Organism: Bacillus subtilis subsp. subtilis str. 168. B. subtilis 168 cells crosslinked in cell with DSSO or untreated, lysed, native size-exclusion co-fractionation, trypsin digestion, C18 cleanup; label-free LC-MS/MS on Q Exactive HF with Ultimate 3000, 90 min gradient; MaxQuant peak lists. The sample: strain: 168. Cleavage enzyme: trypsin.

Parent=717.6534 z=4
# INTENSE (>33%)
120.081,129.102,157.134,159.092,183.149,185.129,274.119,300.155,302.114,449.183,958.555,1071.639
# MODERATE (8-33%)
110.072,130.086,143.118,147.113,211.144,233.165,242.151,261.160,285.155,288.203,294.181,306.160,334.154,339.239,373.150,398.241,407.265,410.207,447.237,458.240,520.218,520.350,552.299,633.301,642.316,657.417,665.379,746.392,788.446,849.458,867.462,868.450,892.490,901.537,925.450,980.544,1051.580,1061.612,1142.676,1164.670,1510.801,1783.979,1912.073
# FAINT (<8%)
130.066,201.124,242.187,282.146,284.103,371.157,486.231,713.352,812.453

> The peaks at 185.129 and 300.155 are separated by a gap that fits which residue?
Difference 115.026, in line with aspartate (D) (residue mass 115.027).

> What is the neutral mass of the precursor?
Multiplying (m/z − 1.00728) by 4 gives a neutral mass of 2866.584 Da.

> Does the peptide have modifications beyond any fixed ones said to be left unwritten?
No reportable modification.

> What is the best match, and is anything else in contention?
LADWFIPIKPGTDSALALGIMHILFK (confidence 99%)

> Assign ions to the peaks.
imm(H): 110.07
imm(F): 120.08
y_1-18: 129.10
y_1-17: 130.09
y_1: 147.11
a_2: 157.13
imm(W): 159.09
int IP-28: 183.15
b_2: 185.13
int IP: 211.14
int FI-28: 233.17
int ALG: 242.15
int IK: 242.19
int FI: 261.16
int DW-28: 274.12
b_3-18: 282.15
y_2: 294.18
b_3: 300.16
int DW: 302.11
int WF-28: 306.16
int WF: 334.15
int PIK: 339.24
int PGTD: 371.16
int ADW: 373.15
y_3: 407.27
int WFI: 447.24
int DWF: 449.18
a_4: 458.24
b_4: 486.23
int ADWF: 520.22
y_4: 520.35
b_5: 633.30
b_6: 746.39
y_6: 788.45
y_17^2: 892.49
y_7: 901.54
y_8: 958.56
y_20^2: 1061.61
y_9: 1071.64
y_10: 1142.68
y_17: 1783.98
y_18: 1912.07

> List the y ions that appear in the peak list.
y1, y2, y3, y4, y6, y7, y8, y9, y10, y17, y18 and y20.